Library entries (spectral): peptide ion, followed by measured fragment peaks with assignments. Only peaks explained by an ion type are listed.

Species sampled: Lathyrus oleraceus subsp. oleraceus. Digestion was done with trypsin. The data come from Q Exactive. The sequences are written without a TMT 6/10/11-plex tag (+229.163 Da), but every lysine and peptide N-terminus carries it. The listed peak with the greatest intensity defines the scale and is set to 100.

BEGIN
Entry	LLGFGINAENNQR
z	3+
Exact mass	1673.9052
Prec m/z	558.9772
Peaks
[112.087,2] R-NH3 immonium
[120.081,36] F immonium
[143.118,10] int LG-CO
[158.092,11] y1-NH3+
[171.113,2] int LG
[173.092,3] int AE-CO
[175.119,15] y1+
[186.087,5] int NA
[201.088,2] int AE
[229.093,2] int NN
[230.170,32] cleaved tag
[243.109,2] int NQ
[286.151,8] y2-NH3+
[303.178,6] y2+
[315.130,2] int NAE
[315.259,21] a1+
[343.254,39] b1+
[357.152,2] int NNQ
[400.194,5] y3-NH3+
[417.220,7] y3+
[428.343,5] a2+
[456.338,28] b2+
[513.360,84] b3+
[514.237,9] y4-NH3+
[531.263,30] y4+
[632.433,30] a4+
[642.295,5] y5-H2O+
[643.280,3] y5-NH3+
[660.306,23] y5+
[660.428,44] b4+
[689.454,6] a5+
[717.449,100] b5+
[731.343,21] y6+
[802.538,8] a6+
[828.359,13] y7-NH3+
[830.533,7] b6+
[845.385,26] y7+
[944.577,2] b7+
END
Certainty: 99%

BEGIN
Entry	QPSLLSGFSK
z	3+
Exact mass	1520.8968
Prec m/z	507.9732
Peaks
[120.081,83] F immonium
[230.170,86] cleaved tag
[330.234,25] a1+
[358.229,98] b1+
[376.276,58] y1+
[445.297,4] y2-H2O+
[455.282,6] b2+
[463.308,100] y2+
[514.319,23] a3+
[524.303,56] b3-H2O+
[542.314,88] b3+
[610.376,23] y3+
[627.402,41] a4+
[637.387,12] b4-H2O+
[655.398,82] b4+
[667.398,25] y4+
[736.417,4] y5-H2O+
[740.487,3] a5+
[754.430,30] y5+
[768.481,14] b5+
[855.513,6] b6+
[912.534,7] b7+
END
Certainty: 99%